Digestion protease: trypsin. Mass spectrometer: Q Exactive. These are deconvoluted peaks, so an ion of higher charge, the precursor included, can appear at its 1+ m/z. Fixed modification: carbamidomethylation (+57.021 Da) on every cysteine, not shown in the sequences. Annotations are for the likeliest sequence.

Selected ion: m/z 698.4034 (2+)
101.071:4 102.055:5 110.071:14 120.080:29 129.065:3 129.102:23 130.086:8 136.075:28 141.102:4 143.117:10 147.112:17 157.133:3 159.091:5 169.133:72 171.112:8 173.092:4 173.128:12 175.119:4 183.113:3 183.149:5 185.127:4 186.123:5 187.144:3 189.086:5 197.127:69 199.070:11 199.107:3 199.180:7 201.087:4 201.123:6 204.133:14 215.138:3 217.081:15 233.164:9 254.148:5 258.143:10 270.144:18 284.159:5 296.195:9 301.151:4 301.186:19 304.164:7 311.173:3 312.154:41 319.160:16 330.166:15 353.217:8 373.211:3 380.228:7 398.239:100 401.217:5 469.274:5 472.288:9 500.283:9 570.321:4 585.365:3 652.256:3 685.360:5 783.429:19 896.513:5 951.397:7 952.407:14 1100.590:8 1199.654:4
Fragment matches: 147.11 = y1, 204.13 = y2, 301.19 = y3, 398.24 = y4, 469.27 = y5, 570.32 = y6, 783.43 = y9, 896.51 = y10, 1100.59 = y12, 197.13 = b2, 296.20 = b3, 353.22 = b4, 500.28 = b5, 129.10 = y1-H2O, 130.09 = y1-NH3, 186.12 = y2-H2O, 284.16 = y3-NH3, 380.23 = y4-H2O, 169.13 = a2, 472.29 = a5, 143.12 = int. IG-CO, 171.11 = int. IG, 173.09 = int. TA, 173.13 = int. VT-CO, 183.11 = int. VT-H2O, 201.12 = int. VT, 258.14 = int. GVT, 270.14 = int. TAP, 304.16 = int. VGF, 120.08 = Imm-F
Best match: PVVGFIGGVTAPPGK, very high
Mods: none | Molecular formula: C66H106N16O17 | Calculated mass: 1394.7922 Da | Error: +0.0 ppm | Explained intensity: 66% | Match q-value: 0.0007 | Order not shown by the fragments: P1-V2, G7-V9